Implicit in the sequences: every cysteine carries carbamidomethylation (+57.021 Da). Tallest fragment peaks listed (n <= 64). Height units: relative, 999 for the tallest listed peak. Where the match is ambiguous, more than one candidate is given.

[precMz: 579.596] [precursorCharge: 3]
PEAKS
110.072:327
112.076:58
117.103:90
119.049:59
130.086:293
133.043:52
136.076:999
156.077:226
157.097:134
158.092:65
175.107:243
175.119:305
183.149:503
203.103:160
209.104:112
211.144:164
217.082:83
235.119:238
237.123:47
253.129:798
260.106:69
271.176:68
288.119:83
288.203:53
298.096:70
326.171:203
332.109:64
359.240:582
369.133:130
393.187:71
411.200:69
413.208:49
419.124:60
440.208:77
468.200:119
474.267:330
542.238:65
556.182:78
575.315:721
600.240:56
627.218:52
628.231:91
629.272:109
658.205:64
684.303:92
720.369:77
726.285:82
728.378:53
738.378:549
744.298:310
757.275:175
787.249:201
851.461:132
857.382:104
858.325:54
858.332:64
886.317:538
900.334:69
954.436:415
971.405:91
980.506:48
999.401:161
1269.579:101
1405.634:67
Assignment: VCAHCEELYTDALR, high, 99%
Modifications: only the fixed ones
Formula: C72H113N21O25S2
Share of listed intensity explained: 55%
Bonds covered: 11 of 13
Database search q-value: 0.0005
Order not fixed by the main ion series: V1-C2, A3-H4
Identified fragments:
m/z 110.072: imm(H)
m/z 133.043: imm(C(cam))
m/z 136.076: imm(Y)
m/z 158.092: y_1-NH3
m/z 175.119: y_1
m/z 209.104: AH internal
m/z 217.082: TD internal
m/z 260.106: b_2
m/z 271.176: y_2-NH3
m/z 288.119: TDA internal
m/z 288.203: y_2
m/z 298.096: HC internal
m/z 359.240: y_3
m/z 369.133: CAH internal
m/z 419.124: CEE internal
m/z 440.208: a_4
m/z 468.200: b_4
m/z 474.267: y_4
m/z 556.182: HCEE internal
m/z 575.315: y_5
m/z 600.240: a_5
m/z 628.231: b_5
m/z 720.369: y_6-H2O
m/z 738.378: y_6
m/z 757.275: b_6
m/z 851.461: y_7
m/z 858.325: a_7
m/z 886.317: b_7
m/z 971.405: a_8
m/z 980.506: y_8
m/z 999.401: b_8
m/z 1269.579: y_10

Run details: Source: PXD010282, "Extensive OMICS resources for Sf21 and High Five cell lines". Organisms in this study: Spodoptera frugiperda and Trichoplusia ni. Sample conditions: strain: Sf21; material: cells; extract: tryptic peptides, high pH reversed-phase prefractionated; method: MaxQuant Andromeda peak list, HCD FTMS. Protease for the digest: trypsin. These are deconvoluted peaks, so an ion of higher charge, the precursor included, can appear at its 1+ m/z.